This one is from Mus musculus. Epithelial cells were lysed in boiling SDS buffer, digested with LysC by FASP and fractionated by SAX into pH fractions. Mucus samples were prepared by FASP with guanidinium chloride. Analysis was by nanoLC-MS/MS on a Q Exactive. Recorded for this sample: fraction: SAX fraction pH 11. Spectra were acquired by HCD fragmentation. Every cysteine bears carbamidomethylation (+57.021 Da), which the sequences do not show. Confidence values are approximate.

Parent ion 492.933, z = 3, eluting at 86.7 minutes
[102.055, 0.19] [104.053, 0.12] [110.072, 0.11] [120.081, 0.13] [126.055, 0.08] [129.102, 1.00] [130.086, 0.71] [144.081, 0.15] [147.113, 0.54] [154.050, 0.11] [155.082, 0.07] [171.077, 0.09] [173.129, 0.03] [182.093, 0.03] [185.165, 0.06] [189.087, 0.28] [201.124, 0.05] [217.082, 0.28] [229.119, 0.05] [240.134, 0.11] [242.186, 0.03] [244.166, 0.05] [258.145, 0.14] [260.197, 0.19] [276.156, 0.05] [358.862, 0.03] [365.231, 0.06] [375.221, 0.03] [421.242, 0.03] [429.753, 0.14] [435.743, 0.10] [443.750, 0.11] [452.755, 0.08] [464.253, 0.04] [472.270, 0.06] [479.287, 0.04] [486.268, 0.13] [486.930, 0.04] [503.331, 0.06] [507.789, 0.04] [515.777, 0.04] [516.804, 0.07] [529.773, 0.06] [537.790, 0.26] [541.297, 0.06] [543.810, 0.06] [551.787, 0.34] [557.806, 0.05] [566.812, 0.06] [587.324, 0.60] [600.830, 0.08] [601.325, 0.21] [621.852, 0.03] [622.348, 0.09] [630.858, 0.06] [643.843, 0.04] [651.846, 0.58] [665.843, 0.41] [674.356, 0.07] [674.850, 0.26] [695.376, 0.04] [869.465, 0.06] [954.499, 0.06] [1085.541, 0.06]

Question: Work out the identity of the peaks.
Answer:
y(1) 147.113
y(2) 276.156
y(3) 375.221
y(8)(2+) 516.804
y(10)(2+) 630.858
y(11)(2+) 695.376
b(2) 217.082
b(7)(2+) 435.743
b(8)(2+) 486.268
b(9)(2+) 551.787
b(10)(2+) 601.325
b(11)(2+) 665.843
y(1)-H2O 129.102
y(1)-NH3 130.086
y(2)-H2O 258.145
y(10)-H2O(2+) 621.852
y(10)-NH3(2+) 622.348
b(8)-NH3 954.499
b(9)-NH3 1085.541
a(2) 189.087
precursor-H2O(3+) 486.930
int LD-CO 201.124
int LD 229.119
imm. E 102.055
imm. M 104.053

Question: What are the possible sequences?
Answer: SELDRLRTMVEK (near certain)

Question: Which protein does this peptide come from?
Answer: Inositol 1,4,5-trisphosphate-gated calcium channel ITPR3 (Itpr3, P70227), residues 1112 to 1123.

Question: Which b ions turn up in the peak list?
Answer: b2, b7, b8, b9, b10 and b11.

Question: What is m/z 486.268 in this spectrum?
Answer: Ion: b(8)(2+). m/z: 486.268. Corresponds to the first 8 residues (SELDRLRT), charge 2+.